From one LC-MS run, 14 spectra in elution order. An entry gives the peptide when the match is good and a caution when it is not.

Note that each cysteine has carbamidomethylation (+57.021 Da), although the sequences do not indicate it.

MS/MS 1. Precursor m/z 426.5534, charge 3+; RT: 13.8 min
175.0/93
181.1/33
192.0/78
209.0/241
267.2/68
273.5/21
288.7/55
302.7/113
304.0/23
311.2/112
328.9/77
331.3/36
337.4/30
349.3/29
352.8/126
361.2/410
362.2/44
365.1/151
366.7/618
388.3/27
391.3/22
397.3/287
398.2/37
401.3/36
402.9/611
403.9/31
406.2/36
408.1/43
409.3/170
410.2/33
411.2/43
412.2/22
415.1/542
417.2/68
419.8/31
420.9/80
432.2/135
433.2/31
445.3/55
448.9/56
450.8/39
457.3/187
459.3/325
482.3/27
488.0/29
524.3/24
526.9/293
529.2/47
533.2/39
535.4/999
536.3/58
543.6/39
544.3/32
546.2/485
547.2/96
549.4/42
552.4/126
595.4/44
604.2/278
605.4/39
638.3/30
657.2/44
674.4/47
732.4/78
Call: AHRPAAQNAGER (0.99)
Ions assigned: 535.4 [y10++], 366.7 [b7++], 402.9 [y11+++], 546.2 [y5], 361.2 [y3], 459.3 [b9++], 604.2 [b6 or y11++], 209.0 [b2], 457.3 [y9++], 365.1 [b3], 432.2 [y4], 552.4 [b11++], 302.7 [b6++], 547.2 [y5 isotope], 175.0 [y1], 420.9 [precursor-H2O+++], 732.4 [b7], 529.2 [y5-NH3], 362.2 [y3 isotope], 533.2 [b5], 433.2 [y4 isotope], 304.0 [y2]

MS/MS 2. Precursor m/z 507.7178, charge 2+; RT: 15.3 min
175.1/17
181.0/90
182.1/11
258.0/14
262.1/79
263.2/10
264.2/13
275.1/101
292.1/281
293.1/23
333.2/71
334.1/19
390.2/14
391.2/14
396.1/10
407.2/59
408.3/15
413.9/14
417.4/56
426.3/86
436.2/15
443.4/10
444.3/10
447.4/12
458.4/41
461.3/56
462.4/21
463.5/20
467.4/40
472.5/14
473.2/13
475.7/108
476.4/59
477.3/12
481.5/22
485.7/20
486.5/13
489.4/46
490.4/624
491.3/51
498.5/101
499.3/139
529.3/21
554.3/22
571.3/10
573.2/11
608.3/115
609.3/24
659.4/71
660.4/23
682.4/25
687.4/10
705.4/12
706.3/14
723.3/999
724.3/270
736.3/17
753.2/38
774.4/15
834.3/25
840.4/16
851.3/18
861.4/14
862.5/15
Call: YQDM[Oxidation]QASR (0.99)
Ions assigned: 723.3 [y6], 292.1 [b2], 724.3 [y6 isotope], 608.3 [y5], 275.1 [b2-NH3], 498.5 [precursor-H2O++], 426.3 [y7++], 262.1 [y2], 333.2 [y3], 407.2 [b3], 461.3 [y4], 753.2 [b6], 834.3 [y7-NH3], 609.3 [y5 isotope], 554.3 [b4], 462.4 [y4 isotope], 408.3 [b3 isotope]

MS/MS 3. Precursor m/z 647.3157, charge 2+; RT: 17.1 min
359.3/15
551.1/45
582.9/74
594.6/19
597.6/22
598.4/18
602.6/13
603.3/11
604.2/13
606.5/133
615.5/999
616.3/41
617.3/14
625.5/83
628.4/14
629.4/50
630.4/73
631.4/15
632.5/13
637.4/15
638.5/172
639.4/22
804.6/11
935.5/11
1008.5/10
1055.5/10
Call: ERGM[Oxidation]STQEAIR (0.99)
Ions assigned: 638.5 [precursor-H2O++], 582.9 [y10++]

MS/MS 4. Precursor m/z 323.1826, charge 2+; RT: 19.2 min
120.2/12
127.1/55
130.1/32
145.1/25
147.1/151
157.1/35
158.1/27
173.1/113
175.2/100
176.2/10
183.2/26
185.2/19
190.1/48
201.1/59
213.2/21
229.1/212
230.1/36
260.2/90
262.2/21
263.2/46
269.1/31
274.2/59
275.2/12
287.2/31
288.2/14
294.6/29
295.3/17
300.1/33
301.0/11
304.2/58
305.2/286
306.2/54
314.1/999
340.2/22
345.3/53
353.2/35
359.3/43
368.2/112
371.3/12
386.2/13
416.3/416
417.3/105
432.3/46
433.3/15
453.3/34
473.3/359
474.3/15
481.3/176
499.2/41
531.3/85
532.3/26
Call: GDGGVLK (0.99)
Ions assigned: 314.1 [precursor-H2O++], 416.3 [y4], 473.3 [y5], 481.3 [b6-H2O], 147.1 [y1], 173.1 [b2], 368.2 [b5-H2O], 417.3 [y4 isotope], 260.2 [y2], 359.3 [y3], 499.2 [b6], 230.1 [b3], 130.1 [y1-NH3], 269.1 [b4-H2O], 287.2 [b4], 145.1 [a2], 474.3 [y5 isotope], 386.2 [b5]

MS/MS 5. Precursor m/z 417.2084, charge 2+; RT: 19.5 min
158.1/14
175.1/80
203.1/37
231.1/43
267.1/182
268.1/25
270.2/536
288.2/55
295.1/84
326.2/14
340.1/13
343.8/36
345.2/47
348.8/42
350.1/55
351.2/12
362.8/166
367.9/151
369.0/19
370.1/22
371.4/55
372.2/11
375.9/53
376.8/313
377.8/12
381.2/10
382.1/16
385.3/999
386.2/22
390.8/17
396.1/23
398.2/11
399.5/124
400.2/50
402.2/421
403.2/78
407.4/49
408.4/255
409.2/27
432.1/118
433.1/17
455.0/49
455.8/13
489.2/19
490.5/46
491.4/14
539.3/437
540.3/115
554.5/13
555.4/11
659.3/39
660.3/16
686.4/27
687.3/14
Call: M[Oxidation]FHGGLR (0.99)
Ions assigned: 270.2 [y2-H2O or y5++], 539.3 [y5], 402.2 [y4], 408.4 [precursor-H2O++], 267.1 [a2], 432.1 [b3], 540.3 [y5 isotope], 295.1 [b2], 175.1 [y1], 403.2 [y4 isotope], 288.2 [y2], 345.2 [y3], 659.3 [b6], 343.8 [y6++], 686.4 [y6], 433.1 [b3 isotope], 660.3 [b6 isotope], 687.3 [y6 isotope]

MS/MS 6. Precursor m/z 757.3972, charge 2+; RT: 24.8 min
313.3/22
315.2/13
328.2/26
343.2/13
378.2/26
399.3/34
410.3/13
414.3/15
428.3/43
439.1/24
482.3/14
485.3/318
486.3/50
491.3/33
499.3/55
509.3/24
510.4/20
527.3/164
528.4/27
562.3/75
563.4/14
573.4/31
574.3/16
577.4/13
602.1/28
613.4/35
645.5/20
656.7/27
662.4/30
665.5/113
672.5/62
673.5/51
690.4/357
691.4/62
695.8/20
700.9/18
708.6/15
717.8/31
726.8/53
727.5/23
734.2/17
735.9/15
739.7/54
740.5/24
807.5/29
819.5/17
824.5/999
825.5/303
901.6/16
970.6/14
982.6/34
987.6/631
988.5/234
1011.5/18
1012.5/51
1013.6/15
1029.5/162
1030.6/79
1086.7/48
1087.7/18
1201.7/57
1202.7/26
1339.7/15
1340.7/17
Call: LAQDVYPNQPNVR (0.99)
Ions assigned: 824.5 [y7], 987.6 [y8], 690.4 [b6], 485.3 [y4], 825.5 [y7 isotope], 988.5 [y8 isotope], 527.3 [b5], 1029.5 [b9], 665.5 [y11++], 1030.6 [b9 isotope], 691.4 [b6 isotope], 672.5 [b6-H2O], 1201.7 [y10], 499.3 [a5], 1012.5 [b9-NH3], 486.3 [y4 isotope], 1086.7 [y9], 428.3 [b4], 613.4 [y5], 662.4 [a6], 807.5 [y7-NH3], 528.4 [b5 isotope], 1202.7 [y10 isotope], 509.3 [b5-H2O], 313.3 [b3], 1011.5 [b9-H2O], 1087.7 [y9 isotope], 1013.6 [b9-NH3 isotope], 1339.7 [b12]

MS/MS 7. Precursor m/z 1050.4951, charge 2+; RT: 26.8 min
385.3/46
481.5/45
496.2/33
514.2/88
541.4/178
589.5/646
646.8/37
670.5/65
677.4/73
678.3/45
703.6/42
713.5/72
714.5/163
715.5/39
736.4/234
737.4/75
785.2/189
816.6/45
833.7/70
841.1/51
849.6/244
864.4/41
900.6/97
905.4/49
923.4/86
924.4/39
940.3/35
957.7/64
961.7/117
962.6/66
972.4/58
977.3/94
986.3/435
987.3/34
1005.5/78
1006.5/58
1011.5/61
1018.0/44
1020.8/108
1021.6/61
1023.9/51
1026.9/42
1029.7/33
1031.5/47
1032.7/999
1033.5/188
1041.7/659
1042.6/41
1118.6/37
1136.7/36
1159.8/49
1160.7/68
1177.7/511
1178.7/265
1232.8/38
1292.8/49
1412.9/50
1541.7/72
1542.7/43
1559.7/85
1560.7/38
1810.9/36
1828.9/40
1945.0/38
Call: EGSEEYLDSEKYELRPR (0.99)
Ions assigned: 1041.7 [precursor-H2O++], 589.5 [y9++], 1177.7 [y9], 986.3 [y16++], 1178.7 [y9 isotope], 849.6 [y13++], 785.2 [y12++], 541.4 [y4], 961.7 [y7], 977.3 [y16-H2O++], 514.2 [b5-H2O], 923.4 [b8], 1559.7 [b13], 677.4 [b6-H2O], 1541.7 [b13-H2O], 833.7 [y6], 1160.7 [y9-NH3], 962.6 [y7 isotope], 670.5 [y5], 957.7 [y15++], 905.4 [b8-H2O], 1159.8 [y9-H2O], 1292.8 [y10], 385.3 [b4-H2O], 816.6 [y6-NH3], 703.6 [y11++], 1828.9 [b15], 924.4 [b8 isotope], 1560.7 [b13 isotope], 646.8 [y10++], 1810.9 [b15-H2O]

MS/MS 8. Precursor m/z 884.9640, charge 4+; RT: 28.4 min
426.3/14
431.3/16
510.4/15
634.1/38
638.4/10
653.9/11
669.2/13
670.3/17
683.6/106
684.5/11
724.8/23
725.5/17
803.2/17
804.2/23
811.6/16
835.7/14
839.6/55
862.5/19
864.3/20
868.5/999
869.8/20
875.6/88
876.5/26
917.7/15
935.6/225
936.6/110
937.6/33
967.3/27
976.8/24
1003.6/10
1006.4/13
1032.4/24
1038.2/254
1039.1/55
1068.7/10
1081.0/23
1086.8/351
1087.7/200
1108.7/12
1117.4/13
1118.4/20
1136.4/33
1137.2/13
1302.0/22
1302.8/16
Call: SPLKPSPLDPPHVPAAPTADEDLSTKPAAQVAYR (0.90)
Ions assigned: 868.5 [y25+++], 1086.8 [y21++], 1038.2 [y20++ or y30+++], 935.6 [b9], 936.6 [b9 isotope], 683.6 [b13++], 875.6 [y8], 634.1 [b12++], 1136.4 [y22++], 967.3 [y18++], 876.5 [y8 isotope], 976.8 [y28+++], 724.8 [y21+++], 1302.0 [y25++]

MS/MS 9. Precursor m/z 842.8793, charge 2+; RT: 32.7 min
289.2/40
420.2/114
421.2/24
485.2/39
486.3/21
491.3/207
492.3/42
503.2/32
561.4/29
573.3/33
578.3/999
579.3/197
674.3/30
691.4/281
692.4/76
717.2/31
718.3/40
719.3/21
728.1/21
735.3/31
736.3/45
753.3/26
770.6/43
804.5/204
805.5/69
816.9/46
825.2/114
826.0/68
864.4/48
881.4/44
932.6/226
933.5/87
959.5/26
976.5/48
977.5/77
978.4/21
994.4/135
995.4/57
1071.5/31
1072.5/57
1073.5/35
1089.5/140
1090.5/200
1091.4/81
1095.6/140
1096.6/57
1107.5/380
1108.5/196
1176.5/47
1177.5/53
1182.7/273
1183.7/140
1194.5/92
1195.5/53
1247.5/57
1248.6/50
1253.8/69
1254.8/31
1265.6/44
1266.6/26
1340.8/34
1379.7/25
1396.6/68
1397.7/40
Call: DDNSASYQLISAMNR (0.99)
Ions assigned: 578.3 [y5], 1107.5 [b10], 691.4 [y6], 1182.7 [y10], 932.6 [y8], 491.3 [y4], 804.5 [y7], 1090.5 [b10-NH3], 579.3 [y5 isotope], 1108.5 [b10 isotope], 1183.7 [y10 isotope], 1095.6 [y9], 1089.5 [b10-H2O], 994.4 [b9], 420.2 [y3], 1194.5 [b11], 933.5 [y8 isotope], 1091.4 [b10-NH3 isotope], 977.5 [b9-NH3], 692.4 [y6 isotope], 805.5 [y7 isotope], 1253.8 [y11], 1396.6 [b13], 1096.6 [y9 isotope], 995.4 [b9 isotope], 1247.5 [b12-H2O], 1195.5 [b11 isotope], 1177.5 [b11-NH3], 864.4 [b8-NH3], 976.5 [b9-H2O], 1176.5 [b11-H2O], 736.3 [b7-NH3], 881.4 [b8], 1265.6 [b12], 492.3 [y4 isotope], 1397.7 [b13 isotope], 289.2 [y2], 485.2 [b5-H2O], 1340.8 [y12], 573.3 [b6-NH3], 503.2 [b5], 1254.8 [y11 isotope], 735.3 [b7-H2O], 674.3 [y6-NH3], 1266.6 [b12 isotope], 753.3 [b7], 1379.7 [b13-NH3], 421.2 [y3 isotope], 728.1 [y13++], 978.4 [b9-NH3 isotope]

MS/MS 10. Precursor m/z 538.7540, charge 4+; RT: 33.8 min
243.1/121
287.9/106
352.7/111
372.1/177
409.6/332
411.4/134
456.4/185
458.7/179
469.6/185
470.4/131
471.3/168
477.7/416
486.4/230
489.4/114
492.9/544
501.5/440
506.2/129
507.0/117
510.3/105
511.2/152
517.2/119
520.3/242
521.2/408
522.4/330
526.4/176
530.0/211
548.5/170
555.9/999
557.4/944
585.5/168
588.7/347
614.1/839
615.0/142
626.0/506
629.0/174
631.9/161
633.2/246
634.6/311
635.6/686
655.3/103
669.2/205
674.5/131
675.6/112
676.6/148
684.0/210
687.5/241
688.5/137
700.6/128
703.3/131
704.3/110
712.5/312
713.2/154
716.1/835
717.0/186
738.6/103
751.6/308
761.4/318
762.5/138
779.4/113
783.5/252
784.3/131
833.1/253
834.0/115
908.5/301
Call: QMEVYAGFLEYTDHHVGR (0.99)
Ions assigned: 555.9 [y14+++], 557.4 [y9++], 614.1 [y10++], 716.1 [y12++], 492.9 [y8++], 501.5 [y13+++], 477.7 [y12+++], 588.7 [y15+++], 409.6 [y10+++], 751.6 [y13++], 833.1 [y14++], 633.2 [b5-H2O], 520.3 [b9++], 687.5 [y11++], 372.1 [b3-NH3 or y9+++], 411.4 [y7++], 703.3 [y6-NH3], 243.1 [b2-NH3], 779.4 [b7]

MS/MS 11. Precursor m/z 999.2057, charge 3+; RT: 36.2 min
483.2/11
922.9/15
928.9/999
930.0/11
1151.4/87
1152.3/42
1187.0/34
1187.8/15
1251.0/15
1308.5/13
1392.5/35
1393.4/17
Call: LVPADQAPDAVVEEGVITVPGWGRPGPIR (0.60)
Ions assigned: 928.9 [y27+++], 1151.4 [y22++ or b23++], 1392.5 [y27++], 1187.0 [y23++]

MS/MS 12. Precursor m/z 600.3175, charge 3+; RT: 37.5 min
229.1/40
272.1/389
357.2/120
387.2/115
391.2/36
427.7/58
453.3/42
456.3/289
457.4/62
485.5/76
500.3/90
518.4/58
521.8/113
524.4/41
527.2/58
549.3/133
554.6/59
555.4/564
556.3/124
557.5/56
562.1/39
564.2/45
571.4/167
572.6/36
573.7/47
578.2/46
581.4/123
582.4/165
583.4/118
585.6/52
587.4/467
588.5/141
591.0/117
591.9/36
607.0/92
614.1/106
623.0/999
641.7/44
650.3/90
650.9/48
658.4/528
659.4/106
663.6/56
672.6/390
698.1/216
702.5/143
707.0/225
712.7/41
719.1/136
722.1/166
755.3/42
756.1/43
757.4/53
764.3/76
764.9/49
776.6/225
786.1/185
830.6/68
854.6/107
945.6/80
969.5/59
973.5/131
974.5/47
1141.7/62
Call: DIQVVFQDPVASLDPR (0.99)
Ions assigned: 623.0 [y11++], 555.4 [b5], 658.4 [y6], 587.4 [y5], 672.6 [y12++], 272.1 [y2], 456.3 [b4], 707.0 [b13++], 698.1 [b13-H2O++], 786.1 [y14++], 571.4 [b10++], 722.1 [y13++], 702.5 [b6], 588.5 [y5 isotope], 549.3 [y10++], 556.3 [b5 isotope], 357.2 [b3], 387.2 [y3], 521.8 [b9++], 854.6 [y8], 659.4 [y6 isotope], 614.1 [y11-H2O++], 607.0 [b11++], 500.3 [y4], 650.3 [b12++], 945.6 [b8], 485.5 [y9++], 830.6 [b7], 457.4 [b4 isotope], 1141.7 [b10], 969.5 [y9], 427.7 [y8++], 757.4 [y7], 229.1 [b2]

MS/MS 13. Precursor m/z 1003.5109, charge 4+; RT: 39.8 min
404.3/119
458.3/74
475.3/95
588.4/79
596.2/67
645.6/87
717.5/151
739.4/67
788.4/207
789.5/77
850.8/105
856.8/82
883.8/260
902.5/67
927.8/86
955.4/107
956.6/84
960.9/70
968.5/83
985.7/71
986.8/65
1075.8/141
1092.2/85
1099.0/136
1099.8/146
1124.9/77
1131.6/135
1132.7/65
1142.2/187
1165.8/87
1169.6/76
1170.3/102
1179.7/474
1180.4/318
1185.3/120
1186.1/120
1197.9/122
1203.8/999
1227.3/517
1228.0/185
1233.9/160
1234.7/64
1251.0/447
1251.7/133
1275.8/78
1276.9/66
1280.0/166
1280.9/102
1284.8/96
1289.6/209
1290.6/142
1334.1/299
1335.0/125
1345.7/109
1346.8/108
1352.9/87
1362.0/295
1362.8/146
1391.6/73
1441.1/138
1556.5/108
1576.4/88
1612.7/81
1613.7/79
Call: QVETPPSPPADAVPLLAPHSGYLQTVDVDDIAELAAASR (0.90)
Ions assigned: 1334.1 [b26++], 1362.0 [y26++], 1289.6 [b13], 788.4 [y8], 1233.9 [b24++], 717.5 [y7], 1290.6 [b13 isotope], 1441.1 [b28++], 1131.6 [y11], 404.3 [y4], 1345.7 [y13], 1346.8 [y13 isotope], 475.3 [y5], 1352.9 [y26-H2O++], 1612.7 [b31++ or b16], 588.4 [y6], 789.5 [y8 isotope], 1169.6 [b23++], 1391.6 [b27++], 739.4 [b7], 1132.7 [y11 isotope]

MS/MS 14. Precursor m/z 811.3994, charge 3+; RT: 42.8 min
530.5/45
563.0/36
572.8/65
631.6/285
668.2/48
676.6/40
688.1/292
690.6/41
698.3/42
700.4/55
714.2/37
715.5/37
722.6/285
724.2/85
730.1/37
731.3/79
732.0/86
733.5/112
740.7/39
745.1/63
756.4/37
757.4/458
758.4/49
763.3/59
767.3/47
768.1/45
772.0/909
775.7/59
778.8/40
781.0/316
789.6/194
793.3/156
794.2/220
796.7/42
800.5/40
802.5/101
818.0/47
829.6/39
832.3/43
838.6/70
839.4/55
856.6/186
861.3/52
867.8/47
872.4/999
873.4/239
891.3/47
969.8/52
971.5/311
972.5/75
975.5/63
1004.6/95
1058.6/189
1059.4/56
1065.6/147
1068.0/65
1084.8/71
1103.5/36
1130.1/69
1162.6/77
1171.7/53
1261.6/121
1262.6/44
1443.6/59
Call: FADDNGSALLSAVLSVDPEDLGAR (0.90)
Ions assigned: 872.4 [y8], 757.4 [y7], 781.0 [b16++], 971.5 [y9], 688.1 [b14++], 631.6 [b13++], 722.6 [b15-H2O++], 1058.6 [y10], 1065.6 [b21++], 1261.6 [b13], 1004.6 [b10], 1162.6 [b12], 972.5 [y9 isotope], 838.6 [b17++], 572.8 [b12-H2O++], 1059.4 [y10 isotope], 1171.7 [y11], 758.4 [y7 isotope], 1262.6 [b13 isotope]

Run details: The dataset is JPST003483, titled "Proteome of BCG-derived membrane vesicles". Sample species: Mycobacterium tuberculosis variant bovis BCG. The proteomes of membrane vesicles (extracellular vesicles) from Mycobacterium bovis BCG were compared between two culture conditions: static culture in Sauton's medium, used for vaccine production, and planktonic culture in Mueller-Hinton II broth. Two samples came from each condition. Sample conditions: strain: BCG; material: membrane vesicles; extract: SDS-PAGE in-gel tryptic digest. The digesting enzyme was trypsin. Data acquired on LTQ Orbitrap Velos Pro. The fragment scans are low resolution (about ±0.5 m/z).